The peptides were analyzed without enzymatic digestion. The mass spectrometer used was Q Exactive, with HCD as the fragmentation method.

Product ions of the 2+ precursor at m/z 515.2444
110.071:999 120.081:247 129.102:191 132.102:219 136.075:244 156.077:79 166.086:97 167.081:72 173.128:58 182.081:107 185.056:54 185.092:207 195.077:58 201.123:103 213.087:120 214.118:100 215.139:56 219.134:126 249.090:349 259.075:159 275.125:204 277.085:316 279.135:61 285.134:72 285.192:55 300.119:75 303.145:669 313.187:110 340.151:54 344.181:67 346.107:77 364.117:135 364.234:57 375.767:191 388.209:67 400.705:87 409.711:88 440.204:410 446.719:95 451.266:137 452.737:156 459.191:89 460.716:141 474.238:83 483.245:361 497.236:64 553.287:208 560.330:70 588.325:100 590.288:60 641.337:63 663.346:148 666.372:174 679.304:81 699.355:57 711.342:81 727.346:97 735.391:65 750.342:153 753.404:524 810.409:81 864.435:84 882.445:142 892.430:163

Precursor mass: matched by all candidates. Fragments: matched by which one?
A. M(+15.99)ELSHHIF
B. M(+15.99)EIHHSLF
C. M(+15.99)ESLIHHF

Option: C; peptide: M(+15.99)ESLIHHF.

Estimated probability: 99%
Peak assignments: 110.071: imm. H, 303.145: y2, 753.404: y6, 440.204: y3, 483.245: p-CH4SO++, 249.090: a2, 277.085: b2, 120.081: imm. F, 553.287: y4, 275.125: internal-HH, 666.372: y5, 259.075: b2-H2O, 663.346: b6-CH4SO, 882.445: y7, 451.266: internal-SLIH, 364.117: b3, 213.087: b2-CH4SO, 201.123: internal-SL, 166.086: y1, 727.346: b6, 459.191: b4-H2O, 864.435: y7-H2O, 346.107: b3-H2O, 300.119: b3-CH4SO, 285.134: y2-H2O, 388.209: internal-IHH, 735.391: y6-H2O, 590.288: b5, 173.128: internal-SL-CO, 364.234: internal-LIH